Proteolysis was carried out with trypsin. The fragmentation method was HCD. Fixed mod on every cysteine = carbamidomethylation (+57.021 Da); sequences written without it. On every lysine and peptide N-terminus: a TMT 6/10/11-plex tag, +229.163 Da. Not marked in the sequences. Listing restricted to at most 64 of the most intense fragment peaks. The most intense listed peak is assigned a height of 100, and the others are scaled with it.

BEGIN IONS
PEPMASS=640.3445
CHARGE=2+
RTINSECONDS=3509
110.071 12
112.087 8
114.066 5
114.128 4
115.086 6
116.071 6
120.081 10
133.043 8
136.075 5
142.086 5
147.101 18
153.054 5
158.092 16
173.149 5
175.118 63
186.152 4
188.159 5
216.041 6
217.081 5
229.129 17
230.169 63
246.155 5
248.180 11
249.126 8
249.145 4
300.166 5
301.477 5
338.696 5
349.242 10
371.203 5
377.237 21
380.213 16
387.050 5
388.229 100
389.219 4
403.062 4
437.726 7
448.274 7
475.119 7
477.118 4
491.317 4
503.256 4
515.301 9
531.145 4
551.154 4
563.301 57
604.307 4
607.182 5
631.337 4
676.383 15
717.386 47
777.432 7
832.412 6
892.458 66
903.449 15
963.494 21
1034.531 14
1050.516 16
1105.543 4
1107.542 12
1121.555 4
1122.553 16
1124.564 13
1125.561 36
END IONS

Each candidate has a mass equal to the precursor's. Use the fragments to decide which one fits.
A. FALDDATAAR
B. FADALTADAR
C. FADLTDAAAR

Which one? C, FADLTDAAAR. Matches (b and y ions) = 10 for A, 9 for B and 16 for C.

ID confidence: 99%
Fragment matches:
  112.087 Imm-R-NH3
  120.081 Imm-F
  158.092 y1-NH3
  175.118 y1
  217.081 int(TD)
  229.129 y2-NH3
  230.169 cleaved tag
  246.155 y2
  300.166 y3-NH3
  349.242 a1
  371.203 y4-NH3
  377.237 b1
  388.229 y4
  448.274 b2
  503.256 y5
  563.301 b3
  604.307 y6
  631.337 precursor-H2O^2
  676.383 b4
  717.386 y7
  777.432 b5
  832.412 y8
  892.458 b6
  903.449 y9
  963.494 b7
  1034.531 b8